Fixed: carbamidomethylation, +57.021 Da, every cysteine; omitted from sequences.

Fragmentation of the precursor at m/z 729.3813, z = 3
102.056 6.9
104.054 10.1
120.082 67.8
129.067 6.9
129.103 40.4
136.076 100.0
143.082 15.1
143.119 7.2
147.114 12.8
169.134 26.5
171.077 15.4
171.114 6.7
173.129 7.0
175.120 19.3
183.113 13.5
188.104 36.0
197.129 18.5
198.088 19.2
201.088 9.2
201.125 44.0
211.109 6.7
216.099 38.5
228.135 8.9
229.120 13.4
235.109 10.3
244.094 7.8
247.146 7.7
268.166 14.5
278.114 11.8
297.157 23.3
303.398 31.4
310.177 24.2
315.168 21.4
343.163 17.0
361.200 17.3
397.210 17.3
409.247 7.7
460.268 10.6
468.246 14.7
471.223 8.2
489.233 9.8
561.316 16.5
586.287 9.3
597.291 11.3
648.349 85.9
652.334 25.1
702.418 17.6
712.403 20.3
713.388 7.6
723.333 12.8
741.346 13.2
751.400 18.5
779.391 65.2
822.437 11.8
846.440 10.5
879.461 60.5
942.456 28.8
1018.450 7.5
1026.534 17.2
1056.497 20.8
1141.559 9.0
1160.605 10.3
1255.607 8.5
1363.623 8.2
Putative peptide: NTVFLKDLNDFGAVNEVYK
Chance of being right: 99%
Alternatives: none in contention
Modifications: none | Elemental formula: C100H152N24O31 | Monoisotopic mass: 2185.1055 Da | Error: +7.6 ppm | Share of listed intensity explained: 45% | Backbone bonds with an ion: 12 of 18 | Protein match: RutC family protein UK114 (UK114, Q9V3W0) | Position in protein: 79-97 | Species: Drosophila melanogaster | Measured neutral mass: 2185.122 Da | Order not fixed by the main ion series: N1-T2, F4-L8, N15-E16
Peak annotations:
m/z 147.114: y1
m/z 310.177: y2
m/z 409.247: y3
m/z 652.334: y5
m/z 751.400: y6
m/z 822.437: y7
m/z 879.461: y8
m/z 1026.534: y9
m/z 1141.559: y10
m/z 1255.607: y11
m/z 216.099: b2
m/z 315.168: b3
m/z 1160.605: b10
m/z 129.103: y1-H2O
m/z 198.088: b2-H2O
m/z 297.157: b3-H2O
m/z 188.104: a2
m/z 228.135: GAV internal
m/z 343.163: DLN internal
m/z 102.056: Imm-E
m/z 120.082: Imm-F
m/z 136.076: Imm-Y

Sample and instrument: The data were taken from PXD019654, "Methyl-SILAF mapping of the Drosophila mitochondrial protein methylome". This one is from Drosophila melanogaster. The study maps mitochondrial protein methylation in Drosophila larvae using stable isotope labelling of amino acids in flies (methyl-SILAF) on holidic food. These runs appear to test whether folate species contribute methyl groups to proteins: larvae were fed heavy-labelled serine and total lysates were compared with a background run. Enzymatic digestion was performed using trypsin. The experiment used HCD for fragmentation.